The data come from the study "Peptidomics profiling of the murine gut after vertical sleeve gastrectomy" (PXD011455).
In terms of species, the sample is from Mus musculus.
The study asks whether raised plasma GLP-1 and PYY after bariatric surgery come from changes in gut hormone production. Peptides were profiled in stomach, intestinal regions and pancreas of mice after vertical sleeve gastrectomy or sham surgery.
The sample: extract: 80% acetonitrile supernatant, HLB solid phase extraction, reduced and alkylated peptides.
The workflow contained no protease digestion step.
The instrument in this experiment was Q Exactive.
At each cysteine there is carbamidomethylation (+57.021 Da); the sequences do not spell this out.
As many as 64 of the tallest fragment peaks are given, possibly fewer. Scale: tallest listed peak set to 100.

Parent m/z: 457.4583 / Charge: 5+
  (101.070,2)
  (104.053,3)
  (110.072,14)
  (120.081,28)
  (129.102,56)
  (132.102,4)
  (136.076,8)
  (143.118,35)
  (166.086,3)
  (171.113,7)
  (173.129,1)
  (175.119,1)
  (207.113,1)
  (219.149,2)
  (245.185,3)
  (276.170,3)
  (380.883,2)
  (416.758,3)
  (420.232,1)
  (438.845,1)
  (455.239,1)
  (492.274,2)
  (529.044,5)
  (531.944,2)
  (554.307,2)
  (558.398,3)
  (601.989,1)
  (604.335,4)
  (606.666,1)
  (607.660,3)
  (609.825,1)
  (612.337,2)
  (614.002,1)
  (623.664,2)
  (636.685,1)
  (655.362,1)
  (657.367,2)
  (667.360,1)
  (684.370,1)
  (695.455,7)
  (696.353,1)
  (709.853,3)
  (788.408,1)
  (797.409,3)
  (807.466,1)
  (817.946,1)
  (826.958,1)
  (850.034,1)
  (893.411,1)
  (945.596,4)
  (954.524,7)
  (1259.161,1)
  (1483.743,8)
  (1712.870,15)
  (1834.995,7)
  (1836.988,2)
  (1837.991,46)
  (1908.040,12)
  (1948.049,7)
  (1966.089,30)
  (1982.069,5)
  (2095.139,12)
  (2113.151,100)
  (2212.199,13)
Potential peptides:
  AVFKGQGTKEYEIHHGKKIL	99%
Chemical formula: C105H167N29O28; Monoisotopic mass: 2282.2535 Da; Mass error: +0.7 ppm; Explained intensity: 64%; Backbone bonds with an ion: 11 of 19; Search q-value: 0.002; Species: Mus musculus; Precursor neutral mass: 2282.255 Da; Stretches of unproven order: G5-Q6, G7-E12, G16-K18
Identified fragments: 2113.151 [y18]; 1837.991 [y16]; 143.118 [a2]; 1966.089 [y17]; 120.081 [Imm-F]; 110.072 [Imm-H]; 2212.199 [y19]; 2095.139 [y18-H2O]; 136.076 [Imm-Y]; 695.455 [y6]; 171.113 [b2]; 945.596 [y8]; 132.102 [y1]; 276.170 [int FK]; 558.398 [y5]; 245.185 [y2]; 416.758 [y7^2+]; 101.070 [Imm-Q]; 826.958 [y14^2+]; 817.946 [y14-H2O^2+]